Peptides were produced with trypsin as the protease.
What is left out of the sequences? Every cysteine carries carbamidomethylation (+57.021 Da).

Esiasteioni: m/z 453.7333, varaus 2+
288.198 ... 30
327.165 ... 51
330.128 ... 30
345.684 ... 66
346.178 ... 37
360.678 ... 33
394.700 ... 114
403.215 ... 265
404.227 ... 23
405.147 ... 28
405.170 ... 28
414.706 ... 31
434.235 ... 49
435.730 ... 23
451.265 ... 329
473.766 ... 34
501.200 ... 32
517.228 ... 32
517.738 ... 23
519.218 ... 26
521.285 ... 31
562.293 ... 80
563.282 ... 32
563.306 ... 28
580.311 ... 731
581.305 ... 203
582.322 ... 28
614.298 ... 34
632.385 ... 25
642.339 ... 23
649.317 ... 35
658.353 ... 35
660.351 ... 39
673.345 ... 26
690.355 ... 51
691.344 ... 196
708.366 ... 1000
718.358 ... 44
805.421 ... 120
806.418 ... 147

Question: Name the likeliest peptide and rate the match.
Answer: TPQEYLR
Estimated confidence: 99%

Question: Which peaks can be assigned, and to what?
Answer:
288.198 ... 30 y(2)
327.165 ... 51 b(3)
330.128 ... 30 n/a
345.684 ... 66 y(5)-H2O++
346.178 ... 37 y(5)-NH3++
360.678 ... 33 n/a
394.700 ... 114 y(6)-NH3++
403.215 ... 265 y(6)++
404.227 ... 23 n/a
405.147 ... 28 n/a
405.170 ... 28 n/a
414.706 ... 31 n/a
434.235 ... 49 y(3)-NH3
435.730 ... 23 n/a
451.265 ... 329 y(3)
473.766 ... 34 n/a
501.200 ... 32 n/a
517.228 ... 32 n/a
517.738 ... 23 n/a
519.218 ... 26 n/a
521.285 ... 31 n/a
562.293 ... 80 y(4)-H2O
563.282 ... 32 y(4)-NH3
563.306 ... 28 n/a
580.311 ... 731 y(4)
581.305 ... 203 n/a
582.322 ... 28 n/a
614.298 ... 34 n/a
632.385 ... 25 n/a
642.339 ... 23 n/a
649.317 ... 35 n/a
658.353 ... 35 n/a
660.351 ... 39 n/a
673.345 ... 26 n/a
690.355 ... 51 y(5)-H2O
691.344 ... 196 y(5)-NH3
708.366 ... 1000 y(5)
718.358 ... 44 n/a
805.421 ... 120 y(6)
806.418 ... 147 n/a

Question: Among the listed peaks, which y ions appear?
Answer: y2, y3, y4, y5 and y6.

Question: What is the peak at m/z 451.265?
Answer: At m/z 451.265: y(3), corresponding to the last 3 residues (YLR), charge 1+.

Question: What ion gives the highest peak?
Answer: mz=708.366; ion=y(5); description=the last 5 residues (QEYLR), charge 1+

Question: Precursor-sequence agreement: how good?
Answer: The theoretical m/z is 453.7376, which gives an error of -9.5 ppm.